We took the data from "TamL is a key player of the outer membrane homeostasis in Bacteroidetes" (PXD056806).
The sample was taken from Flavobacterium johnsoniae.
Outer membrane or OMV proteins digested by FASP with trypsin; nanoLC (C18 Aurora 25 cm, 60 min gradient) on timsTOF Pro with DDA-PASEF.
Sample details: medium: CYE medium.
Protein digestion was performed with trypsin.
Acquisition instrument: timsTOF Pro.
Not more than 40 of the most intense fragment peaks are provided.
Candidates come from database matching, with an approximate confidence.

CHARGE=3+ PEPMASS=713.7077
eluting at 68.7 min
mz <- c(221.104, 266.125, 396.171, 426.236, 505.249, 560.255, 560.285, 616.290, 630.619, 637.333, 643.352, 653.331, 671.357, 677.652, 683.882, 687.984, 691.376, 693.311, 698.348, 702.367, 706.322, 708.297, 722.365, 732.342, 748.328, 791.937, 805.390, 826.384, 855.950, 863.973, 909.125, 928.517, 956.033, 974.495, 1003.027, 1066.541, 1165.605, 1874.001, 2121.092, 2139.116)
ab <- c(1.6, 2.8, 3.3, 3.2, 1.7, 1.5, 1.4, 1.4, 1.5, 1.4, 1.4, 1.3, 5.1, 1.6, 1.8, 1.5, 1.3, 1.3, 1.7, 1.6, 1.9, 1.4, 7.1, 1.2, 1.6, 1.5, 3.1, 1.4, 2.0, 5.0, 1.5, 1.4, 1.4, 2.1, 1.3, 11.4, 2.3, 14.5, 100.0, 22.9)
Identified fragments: b2 (266.125) | b3-NH3 (396.171) | b4 (560.255) | y6 (722.365) | b6 (748.328) | y15^2 (863.973) | b8 (974.495) | y9 (1066.541) | y10 (1165.605) | y16 (1874.001) | parent (2139.116)
Best match: QHFFTSILVTDKPFETTK (confidence 0.90)
Modifications: none | Molecular formula: C100H151N23O29 | Monoisotopic mass: 2138.1048 Da | Intensity explained: 33% | Backbone bonds with an ion: 7 of 17 | From protein: Membrane protein insertase YidC (yidC, A5FHA5) | Position in protein: 277-294 | Precursor neutral mass: 2138.101 Da | Order not shown by the fragments: Q1-H2, T5-S6, T10-K12, P13-K18